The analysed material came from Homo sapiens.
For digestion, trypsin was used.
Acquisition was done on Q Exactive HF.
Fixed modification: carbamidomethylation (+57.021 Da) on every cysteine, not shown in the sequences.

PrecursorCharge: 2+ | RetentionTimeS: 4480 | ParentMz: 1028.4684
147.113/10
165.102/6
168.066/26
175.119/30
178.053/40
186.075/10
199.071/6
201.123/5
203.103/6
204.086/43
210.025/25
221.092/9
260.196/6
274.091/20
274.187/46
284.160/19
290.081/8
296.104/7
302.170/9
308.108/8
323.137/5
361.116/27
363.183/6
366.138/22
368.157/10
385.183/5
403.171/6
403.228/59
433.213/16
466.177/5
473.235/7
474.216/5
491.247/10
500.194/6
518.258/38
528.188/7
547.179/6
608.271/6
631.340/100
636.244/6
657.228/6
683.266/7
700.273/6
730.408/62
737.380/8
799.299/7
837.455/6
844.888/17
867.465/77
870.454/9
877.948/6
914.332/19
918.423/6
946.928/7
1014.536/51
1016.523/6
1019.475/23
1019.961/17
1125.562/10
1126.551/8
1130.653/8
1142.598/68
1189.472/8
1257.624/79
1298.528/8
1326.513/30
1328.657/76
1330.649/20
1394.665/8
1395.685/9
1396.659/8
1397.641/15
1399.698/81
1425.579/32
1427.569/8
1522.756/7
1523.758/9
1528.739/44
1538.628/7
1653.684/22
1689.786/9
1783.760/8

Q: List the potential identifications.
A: YGFCEAADQFHVLDEVR
Confidence in the match: 99%

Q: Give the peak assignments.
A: 175.119 [y1], 221.092 [b2], 274.187 [y2], 290.081 [int(CE)], 308.108 [int(FC)], 361.116 [int(CEA)], 368.157 [b3], 403.228 [y3], 500.194 [a4], 518.258 [y4], 528.188 [b4], 631.340 [y5], 657.228 [b5], 730.408 [y6], 799.299 [b7], 844.888 [y14²⁺], 867.465 [y7], 914.332 [b8], 918.423 [y15²⁺], 946.928 [y16²⁺], 1014.536 [y8], 1019.475 [prec-H2O²⁺], 1019.961 [prec-NH3²⁺], 1125.562 [y9-NH3], 1142.598 [y9], 1189.472 [b10], 1257.624 [y10], 1298.528 [a11], 1326.513 [b11], 1328.657 [y11], 1399.698 [y12], 1425.579 [b12], 1528.739 [y13], 1653.684 [b14]

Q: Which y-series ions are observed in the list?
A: y1, y2, y3, y4, y5, y6, y7, y8, y9, y10, y11, y12, y13, y14, y15 and y16.

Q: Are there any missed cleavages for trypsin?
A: No.

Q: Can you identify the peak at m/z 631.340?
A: The peak at m/z 631.340 is y5: the last 5 residues (LDEVR), charge 1+.